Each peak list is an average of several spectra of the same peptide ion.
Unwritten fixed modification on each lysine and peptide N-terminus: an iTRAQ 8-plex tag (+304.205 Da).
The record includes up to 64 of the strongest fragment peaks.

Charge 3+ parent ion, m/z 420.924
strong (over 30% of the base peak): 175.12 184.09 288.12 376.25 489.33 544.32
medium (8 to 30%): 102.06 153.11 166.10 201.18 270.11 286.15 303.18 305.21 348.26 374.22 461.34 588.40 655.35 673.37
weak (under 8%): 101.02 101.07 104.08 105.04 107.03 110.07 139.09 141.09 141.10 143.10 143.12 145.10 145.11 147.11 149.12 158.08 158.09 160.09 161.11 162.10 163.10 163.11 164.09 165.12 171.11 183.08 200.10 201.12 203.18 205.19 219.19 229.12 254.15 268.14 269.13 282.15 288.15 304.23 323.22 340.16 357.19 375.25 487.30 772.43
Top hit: AIVEGLAQR
Certainty: almost certain
Chemical formula: C48[13C]7H97N16[15N]O16
Calculated monoisotopic mass: 1259.7504 Da
Explained intensity: 58%
Bond coverage: 8 of 8
From protein: Chaperone protein ClpB (clpB, P63284)
Position in protein: 214-222
Order taken from the database: none
Peaks accounted for:
Q immonium 101.07
E immonium 102.06
int GL-CO 143.12
y1-NH3 158.09
int GL 171.11
y1 175.12
int AQ 200.10
int VE-CO 201.12
int VE 229.12
y2-NH3 286.15
y2 303.18
tag ion 305.21
a1 348.26
y3-NH3 357.19
y3 374.22
b1 376.25
a2 461.34
y4 487.30
b2 489.33
y5 544.32
b3 588.40
y6-H2O 655.35
y6 673.37
y7 772.43

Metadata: The origin of the sample is Escherichia coli. Precursor fragmentation: HCD.